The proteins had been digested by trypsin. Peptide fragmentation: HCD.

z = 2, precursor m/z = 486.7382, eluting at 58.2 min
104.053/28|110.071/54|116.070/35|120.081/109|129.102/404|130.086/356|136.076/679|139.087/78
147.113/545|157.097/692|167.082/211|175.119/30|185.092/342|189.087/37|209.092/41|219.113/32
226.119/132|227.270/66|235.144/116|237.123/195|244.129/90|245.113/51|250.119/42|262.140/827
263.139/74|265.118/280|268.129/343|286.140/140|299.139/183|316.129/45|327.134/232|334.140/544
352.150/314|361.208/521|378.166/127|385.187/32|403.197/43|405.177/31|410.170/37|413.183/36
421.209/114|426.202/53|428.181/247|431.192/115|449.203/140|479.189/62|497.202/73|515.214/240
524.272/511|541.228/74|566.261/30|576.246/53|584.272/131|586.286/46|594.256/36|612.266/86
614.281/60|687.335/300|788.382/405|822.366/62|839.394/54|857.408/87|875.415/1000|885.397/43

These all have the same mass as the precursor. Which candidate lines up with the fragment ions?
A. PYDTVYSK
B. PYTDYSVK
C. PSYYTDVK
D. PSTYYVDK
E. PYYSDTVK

Final answer: D, PSTYYVDK.

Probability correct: 99%
Ions assigned:
ion	m/z
y1	147.113
y2	262.140
y3	361.208
y4	524.272
y5	687.335
y6	788.382
y7	875.415
b2	185.092
b3	286.140
b4	449.203
b5	612.266
y1-H2O	129.102
y1-NH3	130.086
y2-H2O	244.129
y2-NH3	245.113
y7-H2O	857.408
b2-H2O	167.082
b3-H2O	268.129
b4-H2O	431.192
b5-H2O	594.256
a2	157.097
a4	421.209
a5	584.272
int. ST	189.087
int. YV-CO	235.144
int. TY-CO	237.123
int. YV	263.139
int. TY	265.118
int. YY-CO	299.139
int. YY	327.134
int. STY-H2O	334.140
int. STY	352.150
int. YVD	378.166
int. TYY-H2O	410.170
int. YYV	426.202
int. TYY	428.181
int. STYY	515.214
int. YYVD	541.228
imm(Y)	136.076